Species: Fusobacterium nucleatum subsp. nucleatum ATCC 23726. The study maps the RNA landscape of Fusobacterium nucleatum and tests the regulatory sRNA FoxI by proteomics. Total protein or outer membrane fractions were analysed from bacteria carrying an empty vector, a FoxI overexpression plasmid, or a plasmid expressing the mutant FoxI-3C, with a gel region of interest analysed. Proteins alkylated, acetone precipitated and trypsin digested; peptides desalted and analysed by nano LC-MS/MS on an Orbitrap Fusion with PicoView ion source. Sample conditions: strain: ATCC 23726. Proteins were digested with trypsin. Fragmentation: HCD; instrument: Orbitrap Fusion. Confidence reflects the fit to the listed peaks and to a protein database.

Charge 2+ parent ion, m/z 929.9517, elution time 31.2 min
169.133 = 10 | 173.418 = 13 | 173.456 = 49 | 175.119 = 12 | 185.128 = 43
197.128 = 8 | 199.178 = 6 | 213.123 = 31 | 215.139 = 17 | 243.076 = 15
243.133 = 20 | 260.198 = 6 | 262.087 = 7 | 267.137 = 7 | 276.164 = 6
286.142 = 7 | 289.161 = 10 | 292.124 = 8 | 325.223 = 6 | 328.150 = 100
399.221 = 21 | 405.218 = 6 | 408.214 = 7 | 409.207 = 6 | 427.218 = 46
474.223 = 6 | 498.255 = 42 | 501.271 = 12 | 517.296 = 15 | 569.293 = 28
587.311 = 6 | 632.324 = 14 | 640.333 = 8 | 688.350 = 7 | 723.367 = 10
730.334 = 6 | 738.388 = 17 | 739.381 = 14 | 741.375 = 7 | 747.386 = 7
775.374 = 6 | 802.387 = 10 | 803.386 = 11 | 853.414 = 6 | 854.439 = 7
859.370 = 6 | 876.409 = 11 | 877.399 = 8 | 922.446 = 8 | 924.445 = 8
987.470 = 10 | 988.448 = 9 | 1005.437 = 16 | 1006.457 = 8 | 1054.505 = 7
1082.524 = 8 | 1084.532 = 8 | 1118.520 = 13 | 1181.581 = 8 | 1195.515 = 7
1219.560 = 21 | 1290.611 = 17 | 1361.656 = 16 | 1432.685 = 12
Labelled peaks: {"260.20": "y2+ +LK", "517.30": "y4+ +QE", "632.32": "y5+ +D", "876.41": "y7+ +ED", "1005.44": "y8+ +E", "1118.52": "y9+ +L", "1219.56": "y10+ +T", "1290.61": "y11+ +A", "1361.66": "y12+ +A", "1432.69": "y13+ +A", "213.12": "b2+ +[+26.0157]-SV", "328.15": "b3+ +D", "427.22": "b4+ +V", "498.26": "b5+ +A", "569.29": "b6+ +A", "640.33": "b7+ +A", "741.38": "b8+ +T", "730.33": "y6-NH3+", "859.37": "y7-NH3+", "409.21": "b4-H2O+", "723.37": "b8-H2O+", "185.13": "a2+", "399.22": "a4+", "197.13": "internal TL-H2O", "215.14": "internal TL", "243.13": "internal LE", "286.14": "internal DVA"}
Ranking:
1. [+26.0157]-SVDVAAATLEEDDQELK (90%)
Modified residues: an acetaldehyde adduct on the N-terminus
Theoretical neutral mass: 1857.8844 Da
Mass error: +2.4 ppm
Cleavages seen: 12 of 16
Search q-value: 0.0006
Species: Fusobacterium nucleatum